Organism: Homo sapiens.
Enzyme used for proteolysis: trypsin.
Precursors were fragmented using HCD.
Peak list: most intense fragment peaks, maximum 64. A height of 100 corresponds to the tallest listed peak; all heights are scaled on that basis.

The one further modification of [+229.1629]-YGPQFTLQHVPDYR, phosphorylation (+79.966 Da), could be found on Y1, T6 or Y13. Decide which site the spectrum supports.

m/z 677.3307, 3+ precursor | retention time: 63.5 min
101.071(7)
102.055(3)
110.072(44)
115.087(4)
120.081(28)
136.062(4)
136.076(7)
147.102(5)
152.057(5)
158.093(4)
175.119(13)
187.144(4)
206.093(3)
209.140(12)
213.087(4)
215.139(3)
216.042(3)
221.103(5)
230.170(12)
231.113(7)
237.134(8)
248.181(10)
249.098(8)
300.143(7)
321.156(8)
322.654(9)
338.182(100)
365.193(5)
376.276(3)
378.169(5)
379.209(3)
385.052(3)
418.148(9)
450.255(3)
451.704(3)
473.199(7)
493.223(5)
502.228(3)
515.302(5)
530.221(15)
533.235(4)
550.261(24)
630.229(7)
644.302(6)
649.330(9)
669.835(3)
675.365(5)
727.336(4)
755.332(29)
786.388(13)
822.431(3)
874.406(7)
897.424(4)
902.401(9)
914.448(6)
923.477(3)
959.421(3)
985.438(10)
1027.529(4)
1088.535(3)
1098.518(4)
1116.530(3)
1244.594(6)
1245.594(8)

Y1 fits b2+ at 530.221, b4+ at 755.332 and b5+ at 902.401; the alternative, T6, fails to. Modification at Y1 explains y2+ at 338.182, y4+ at 550.261 and b4+ at 755.332; modification at Y13 does not. The residue carrying it is Y1: [+229.1629]-Y[+79.9663]GPQFTLQHVPDYR.

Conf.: confident, 99%
Peak annotations: Imm-Q at 101.071 | Imm-H at 110.072 | Imm-F at 120.081 | Imm-Y at 136.076 | y1-NH3+ at 158.093 | y1+ at 175.119 | internal TL-CO at 187.144 | internal HV-CO at 209.140 | internal PD at 213.087 | internal TL at 215.139 | Imm-Y(ph) at 216.042 | whole tag at 230.170 | internal HV at 237.134 | y2-NH3+ at 321.156 | y2+ at 338.182 | internal QHV at 365.193 | internal LQH at 379.209 | b1+ at 473.199 | a2+ at 502.228 | b2+ at 530.221 | y4-NH3+ at 533.235 | y4+ at 550.261 | y5+ at 649.330 | a4+ at 727.336 | b4+ at 755.332 | y6+ at 786.388 | a5+ at 874.406 | y7-NH3+ at 897.424 | b5+ at 902.401 | y7+ at 914.448 | b6-H2O+ at 985.438 | y8+ at 1027.529 | a7+ at 1088.535 | b7-H2O+ at 1098.518 | b7+ at 1116.530 | b8+ at 1244.594 | b8+ 13C at 1245.594